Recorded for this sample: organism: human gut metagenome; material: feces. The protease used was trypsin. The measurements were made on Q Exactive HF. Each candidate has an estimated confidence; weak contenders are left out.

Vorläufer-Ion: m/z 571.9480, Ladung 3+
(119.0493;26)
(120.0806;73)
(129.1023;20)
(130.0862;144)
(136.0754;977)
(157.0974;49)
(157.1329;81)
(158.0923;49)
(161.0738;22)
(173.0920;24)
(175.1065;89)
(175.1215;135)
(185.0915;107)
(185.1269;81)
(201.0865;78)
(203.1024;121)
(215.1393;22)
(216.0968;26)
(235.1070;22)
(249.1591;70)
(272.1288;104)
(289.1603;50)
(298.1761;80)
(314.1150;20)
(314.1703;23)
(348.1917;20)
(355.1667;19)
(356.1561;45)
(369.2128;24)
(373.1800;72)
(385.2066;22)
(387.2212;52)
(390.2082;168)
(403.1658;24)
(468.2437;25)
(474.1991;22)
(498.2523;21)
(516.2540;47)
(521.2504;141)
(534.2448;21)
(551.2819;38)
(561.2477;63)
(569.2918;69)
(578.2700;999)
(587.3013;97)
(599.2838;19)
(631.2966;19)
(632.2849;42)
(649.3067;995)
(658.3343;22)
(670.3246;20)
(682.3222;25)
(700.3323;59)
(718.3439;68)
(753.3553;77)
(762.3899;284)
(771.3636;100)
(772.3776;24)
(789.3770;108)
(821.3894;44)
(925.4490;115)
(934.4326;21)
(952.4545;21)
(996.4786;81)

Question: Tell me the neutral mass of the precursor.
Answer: 1712.822 Da; that is (m/z − 1.00728) times 3.

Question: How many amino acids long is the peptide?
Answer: The peptide has 16 residues.

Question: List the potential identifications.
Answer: TTLAEAMAYLAGMTNR, 0.99

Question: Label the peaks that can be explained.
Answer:
136.0754,Imm-Y
157.1329,internal LA-CO
158.0923,y1-NH3
173.0920,internal AE-CO
175.1065,a2
175.1215,y1
185.0915,b2-H2O
185.1269,internal LA
201.0865,internal AE
203.1024,b2
215.1393,internal TL
216.0968,internal TN
235.1070,internal AY
289.1603,y2
298.1761,b3-H2O
314.1703,internal LAE
348.1917,internal AYL
369.2128,b4-H2O
373.1800,y3-NH3
385.2066,internal LAEA
387.2212,b4
390.2082,y3
403.1658,internal AEAM
498.2523,b5-H2O
521.2504,y4
561.2477,y5-NH3
569.2918,b6-H2O
578.2700,y5
587.3013,b6
631.2966,y6-H2O
632.2849,y6-NH3
649.3067,y6
700.3323,b7-H2O
718.3439,b7
762.3899,y7
771.3636,b8-H2O
789.3770,b8
925.4490,y8
934.4326,b9-H2O
952.4545,b9
996.4786,y9